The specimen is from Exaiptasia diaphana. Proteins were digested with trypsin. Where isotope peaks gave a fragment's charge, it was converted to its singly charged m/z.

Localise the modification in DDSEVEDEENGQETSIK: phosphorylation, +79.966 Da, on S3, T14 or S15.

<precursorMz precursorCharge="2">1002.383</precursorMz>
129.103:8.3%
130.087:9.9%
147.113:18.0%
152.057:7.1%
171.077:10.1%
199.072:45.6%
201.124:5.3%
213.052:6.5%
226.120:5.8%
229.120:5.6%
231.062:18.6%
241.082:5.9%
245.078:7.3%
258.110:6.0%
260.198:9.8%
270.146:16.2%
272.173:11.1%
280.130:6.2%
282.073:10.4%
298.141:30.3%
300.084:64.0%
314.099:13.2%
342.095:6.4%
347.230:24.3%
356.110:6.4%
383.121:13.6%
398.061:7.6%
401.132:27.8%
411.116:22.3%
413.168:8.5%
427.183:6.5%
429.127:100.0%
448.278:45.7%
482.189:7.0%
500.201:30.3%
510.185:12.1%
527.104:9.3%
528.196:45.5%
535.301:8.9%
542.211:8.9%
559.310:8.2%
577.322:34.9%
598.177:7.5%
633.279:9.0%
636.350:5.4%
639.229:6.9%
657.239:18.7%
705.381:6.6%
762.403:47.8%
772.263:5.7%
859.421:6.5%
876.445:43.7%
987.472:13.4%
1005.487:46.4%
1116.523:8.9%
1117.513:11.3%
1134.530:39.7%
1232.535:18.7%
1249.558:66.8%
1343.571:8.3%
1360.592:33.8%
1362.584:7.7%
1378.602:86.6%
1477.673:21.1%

The location is S3: DDS(ph)EVEDEENGQETSIK. Modification at S3 explains y7 at 762.403, y11 at 1249.558 and y12 at 1378.602; modification at T14 does not. y7 at 762.403, y11 at 1249.558 and y12 at 1378.602 can be matched with the modification on S3, but not with it on S15.

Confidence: 0.99
Assigned peaks: 129.10 (y1-18), 130.09 (y1-17), 147.11 (y1), 201.12 (internal SI), 213.05 (b2-18), 229.12 (internal EV), 231.06 (b2), 245.08 (internal ED), 258.11 (internal QE), 260.20 (y2), 300.08 (b3-98), 347.23 (y3), 398.06 (b3), 429.13 (b4-98), 448.28 (y4), 527.10 (b4), 528.20 (b5-98), 559.31 (y5-18), 577.32 (y5), 657.24 (b6-98), 705.38 (y6), 762.40 (y7), 772.26 (b7-98), 859.42 (y8-17), 876.45 (y8), 987.47 (y9-18), 1005.49 (y9), 1116.52 (y10-18), 1117.51 (y10-17), 1134.53 (y10), 1232.54 (y11-17), 1249.56 (y11), 1360.59 (y12-18), 1378.60 (y12), 1477.67 (y13)